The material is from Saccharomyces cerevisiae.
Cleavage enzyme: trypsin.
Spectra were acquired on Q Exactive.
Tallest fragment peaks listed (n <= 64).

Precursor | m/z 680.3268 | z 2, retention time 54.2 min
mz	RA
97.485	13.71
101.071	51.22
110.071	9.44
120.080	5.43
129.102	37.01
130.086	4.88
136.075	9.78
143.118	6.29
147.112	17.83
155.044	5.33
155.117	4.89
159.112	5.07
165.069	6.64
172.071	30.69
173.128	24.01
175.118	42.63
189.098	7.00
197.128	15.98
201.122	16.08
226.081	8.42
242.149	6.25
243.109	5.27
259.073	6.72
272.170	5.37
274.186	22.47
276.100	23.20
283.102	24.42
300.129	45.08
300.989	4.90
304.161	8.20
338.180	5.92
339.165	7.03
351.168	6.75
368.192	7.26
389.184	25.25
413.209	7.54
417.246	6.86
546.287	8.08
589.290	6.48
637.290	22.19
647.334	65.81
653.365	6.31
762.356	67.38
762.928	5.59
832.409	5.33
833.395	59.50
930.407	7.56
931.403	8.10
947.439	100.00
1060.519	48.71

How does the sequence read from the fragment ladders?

For precursor m/z 680.3268 and charge 2+: neutral mass 1358.639 Da.

y series read C-terminus first; origin at water plus a proton (19.018):
y1 175.118: +156.100 = R
y2 304.161: +129.043 = E
y3 417.246: +113.085 = L/I
y4 546.287: +129.041 = E
y5 647.334: +101.047 = T
y6 762.356: +115.022 = maybe D
y7 833.395: +71.039 = A
y8 947.439: +114.044 = N
y9 1060.519: +113.080 = L/I
Mass difference, last y ion to MH+: 299.13 = unidentified residues

b series read N-terminus first; origin at a proton (1.007):
b2 172.071: +171.064 = a gap, perhaps G + N
b3 300.129: +128.058 = Q
b4 413.209: +113.080 = L/I

Result: (171.064 Da)QLNA(115.022 Da)TELER, incomplete where a mass is shown. I and L are not distinguished.

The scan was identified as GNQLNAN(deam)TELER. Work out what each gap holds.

171.064 = GN (calculated 171.064)
115.022 = N(deam) (calculated 115.027)
Calculated mass 1358.643 Da; observed 1358.639 Da.

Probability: 0.99
What each peak is: imm Q 101.071 | b2-NH3 155.044 | b2 172.071 | y1 175.118 | int QL 242.149 | int NQ 243.109 | b3-NH3 283.102 | b3 300.129 | y2 304.161 | b4 413.209 | y3 417.246 | y4 546.287 | y5 647.334 | y6 762.356 | y7 833.395 | y8-NH3 930.407 | y8-NH3 isotope 931.403 | y8 947.439 | y9 1060.519